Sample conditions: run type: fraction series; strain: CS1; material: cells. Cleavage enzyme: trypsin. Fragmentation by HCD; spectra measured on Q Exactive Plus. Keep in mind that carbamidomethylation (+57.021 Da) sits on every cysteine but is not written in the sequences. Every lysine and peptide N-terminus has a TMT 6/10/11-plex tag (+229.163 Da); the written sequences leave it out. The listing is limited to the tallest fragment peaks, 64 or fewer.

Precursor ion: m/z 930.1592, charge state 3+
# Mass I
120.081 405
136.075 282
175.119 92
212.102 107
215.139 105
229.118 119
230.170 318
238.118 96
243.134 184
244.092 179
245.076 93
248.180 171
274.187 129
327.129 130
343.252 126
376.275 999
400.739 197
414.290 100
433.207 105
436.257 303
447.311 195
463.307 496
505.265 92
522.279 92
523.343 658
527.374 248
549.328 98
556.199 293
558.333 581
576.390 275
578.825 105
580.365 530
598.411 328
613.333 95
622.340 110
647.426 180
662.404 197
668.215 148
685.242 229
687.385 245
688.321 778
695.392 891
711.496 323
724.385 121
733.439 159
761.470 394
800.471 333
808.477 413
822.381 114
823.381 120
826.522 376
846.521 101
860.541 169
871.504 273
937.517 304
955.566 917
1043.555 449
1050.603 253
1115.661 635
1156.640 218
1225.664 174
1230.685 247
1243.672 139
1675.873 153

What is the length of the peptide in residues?
Its length is 21 residues.

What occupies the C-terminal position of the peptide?
It is lysine (K).

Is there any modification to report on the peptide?
Yes. Reportable: deamidation on N18.

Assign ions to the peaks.
| m/z | ion |
|---|---|
| 120.081 | F immonium |
| 230.170 | tag ion |
| 327.129 | internal-PND |
| 343.252 | b(1) |
| 376.275 | y(1) |
| 414.290 | b(2) |
| 433.207 | internal-LN(deam)GF |
| 523.343 | y(2) |
| 527.374 | b(3) |
| 556.199 | internal-PNDND |
| 580.365 | y(3) |
| 598.411 | b(4) |
| 685.242 | internal-PNDNDE |
| 695.392 | y(4) |
| 711.496 | b(5) |
| 808.477 | y(5) |
| 826.522 | b(6) |
| 937.517 | y(6) |
| 955.566 | b(7) |
| 1050.603 | y(7) |

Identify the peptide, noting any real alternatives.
{"LALALDEPNDNDEVIELN(deam)GFK": "very strong, 99%"}

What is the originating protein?
Adhesin (DQK91_06585, A0A6P1ZI98), residues 38 to 58.